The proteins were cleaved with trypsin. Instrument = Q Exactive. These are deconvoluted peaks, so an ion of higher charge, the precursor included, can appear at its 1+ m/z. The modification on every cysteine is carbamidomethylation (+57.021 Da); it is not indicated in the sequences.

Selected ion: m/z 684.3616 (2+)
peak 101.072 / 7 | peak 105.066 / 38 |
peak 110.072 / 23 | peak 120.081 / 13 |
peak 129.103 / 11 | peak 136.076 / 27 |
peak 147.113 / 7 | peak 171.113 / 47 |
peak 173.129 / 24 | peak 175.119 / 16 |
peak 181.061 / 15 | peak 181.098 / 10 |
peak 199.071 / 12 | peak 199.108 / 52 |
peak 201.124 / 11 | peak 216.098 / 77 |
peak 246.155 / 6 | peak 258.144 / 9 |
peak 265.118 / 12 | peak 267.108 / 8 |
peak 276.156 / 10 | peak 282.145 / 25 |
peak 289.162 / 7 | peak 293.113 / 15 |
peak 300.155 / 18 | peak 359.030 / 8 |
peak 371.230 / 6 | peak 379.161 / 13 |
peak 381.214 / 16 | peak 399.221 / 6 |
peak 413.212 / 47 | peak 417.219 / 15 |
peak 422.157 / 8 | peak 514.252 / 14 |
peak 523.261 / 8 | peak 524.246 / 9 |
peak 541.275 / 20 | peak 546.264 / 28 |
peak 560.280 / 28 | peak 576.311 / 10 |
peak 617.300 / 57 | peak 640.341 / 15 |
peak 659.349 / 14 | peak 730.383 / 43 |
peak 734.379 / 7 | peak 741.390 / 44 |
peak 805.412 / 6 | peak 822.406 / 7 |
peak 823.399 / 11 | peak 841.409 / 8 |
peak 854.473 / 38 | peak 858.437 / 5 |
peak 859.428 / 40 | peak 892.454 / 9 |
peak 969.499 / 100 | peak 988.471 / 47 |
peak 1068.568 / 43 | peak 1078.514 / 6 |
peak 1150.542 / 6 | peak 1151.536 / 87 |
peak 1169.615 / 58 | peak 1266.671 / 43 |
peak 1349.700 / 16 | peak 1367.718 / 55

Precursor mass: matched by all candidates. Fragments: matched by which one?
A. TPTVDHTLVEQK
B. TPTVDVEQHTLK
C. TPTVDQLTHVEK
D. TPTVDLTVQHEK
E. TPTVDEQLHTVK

D, peptide TPTVDLTVQHEK. Compare the matched b and y ions: 10 for A, 10 for B, 11 for C, 15 for D and 10 for E.

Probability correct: 0.99
Labelled peaks:
imm(Q) 101.072
imm(H) 110.072
y1-18 129.103
y1 147.113
a2 171.113
int(TV-28) 173.129
b2-18 181.098
b2 199.108
int(TV) 201.124
y2-18 258.144
int(HE) 267.108
y2 276.156
b3-18 282.145
b3 300.155
a4 371.230
b4-18 381.214
b4 399.221
y3 413.212
b5 514.252
y4-18 523.261
y4-17 524.246
y4 541.275
y10-18^2+ 576.311
y5 640.341
y6 741.390
y7 854.473
y8 969.499
y9 1068.568
y10 1169.615
y11 1266.671
parent 1367.718